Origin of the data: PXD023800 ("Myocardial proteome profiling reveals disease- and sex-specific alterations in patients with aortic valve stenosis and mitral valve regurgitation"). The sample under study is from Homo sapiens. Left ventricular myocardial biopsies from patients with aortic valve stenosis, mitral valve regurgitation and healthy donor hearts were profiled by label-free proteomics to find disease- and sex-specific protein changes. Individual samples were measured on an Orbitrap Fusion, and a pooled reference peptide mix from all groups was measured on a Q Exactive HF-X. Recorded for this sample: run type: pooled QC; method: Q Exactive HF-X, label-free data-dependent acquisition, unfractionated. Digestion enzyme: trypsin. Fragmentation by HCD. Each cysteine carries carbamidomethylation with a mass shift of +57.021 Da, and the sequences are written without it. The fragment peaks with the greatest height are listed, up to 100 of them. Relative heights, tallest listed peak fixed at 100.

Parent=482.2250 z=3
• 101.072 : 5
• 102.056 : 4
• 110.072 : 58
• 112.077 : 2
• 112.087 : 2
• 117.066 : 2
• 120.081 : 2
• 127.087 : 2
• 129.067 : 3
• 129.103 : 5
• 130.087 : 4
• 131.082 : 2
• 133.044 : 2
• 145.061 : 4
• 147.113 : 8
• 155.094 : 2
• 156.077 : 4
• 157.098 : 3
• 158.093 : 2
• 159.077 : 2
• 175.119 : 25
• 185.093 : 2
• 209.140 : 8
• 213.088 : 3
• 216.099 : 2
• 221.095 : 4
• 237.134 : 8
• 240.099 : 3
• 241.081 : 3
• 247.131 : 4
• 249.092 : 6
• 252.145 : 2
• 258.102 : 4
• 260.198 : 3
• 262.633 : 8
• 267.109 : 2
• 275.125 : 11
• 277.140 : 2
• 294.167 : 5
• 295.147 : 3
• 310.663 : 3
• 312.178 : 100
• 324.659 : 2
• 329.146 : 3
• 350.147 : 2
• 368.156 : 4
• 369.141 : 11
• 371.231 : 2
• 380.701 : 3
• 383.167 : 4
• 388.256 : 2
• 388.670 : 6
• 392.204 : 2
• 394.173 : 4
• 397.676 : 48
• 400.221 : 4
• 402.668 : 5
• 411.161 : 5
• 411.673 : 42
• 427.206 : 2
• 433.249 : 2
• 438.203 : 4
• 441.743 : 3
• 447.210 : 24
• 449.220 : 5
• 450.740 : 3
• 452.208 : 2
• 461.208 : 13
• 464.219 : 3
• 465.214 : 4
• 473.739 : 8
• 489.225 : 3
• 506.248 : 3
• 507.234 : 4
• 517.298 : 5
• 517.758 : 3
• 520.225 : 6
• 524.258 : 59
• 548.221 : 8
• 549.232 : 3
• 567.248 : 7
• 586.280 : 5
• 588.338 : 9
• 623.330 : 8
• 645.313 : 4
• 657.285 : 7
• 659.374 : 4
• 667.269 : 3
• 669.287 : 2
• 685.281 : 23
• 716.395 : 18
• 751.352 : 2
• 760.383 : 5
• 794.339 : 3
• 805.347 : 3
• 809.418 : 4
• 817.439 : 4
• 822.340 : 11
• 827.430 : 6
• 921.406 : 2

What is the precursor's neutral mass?
1443.653 Da, which is the difference m/z − 1.00728 multiplied by 3.

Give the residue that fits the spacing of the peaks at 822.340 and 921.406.
It works out to 99.066, which fits valine (V) (residue mass 99.068).

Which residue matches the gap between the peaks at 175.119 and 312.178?
The step is 137.059; histidine (H) has residue mass 137.059 and matches it.

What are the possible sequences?
SGEHHHHVPDHR
How sure: very strong, 99%

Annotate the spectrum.
Imm-E (102.056); Imm-H (110.072); Imm-R-NH3 (112.087); a2 (117.066); b2 (145.061); y1-NH3 (158.093); y1 (175.119); int PD-CO (185.093); int HV-CO (209.140); int PD (213.088); int HV (237.134); int HH-CO (247.131); y4^2 (262.633); int EH (267.109); int HH (275.125); y2-H2O (294.167); y2 (312.178); int PDH (350.147); a4 (383.167); b7-H2O^2 (402.668); b4 (411.161); b7^2 (411.673); y3 (427.206); b8^2 (461.208); y4-H2O (506.248); y4-NH3 (507.234); y8^2 (517.758); a5 (520.225); y4 (524.258); b5 (548.221); b10^2 (567.248); y9^2 (586.280); y5 (623.330); a6 (657.285); b6-H2O (667.269); b6 (685.281); y6 (760.383); a7 (794.339); b7 (822.340); b8 (921.406)

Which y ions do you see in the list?
y1, y2, y3, y4, y5, y6, y8 and y9.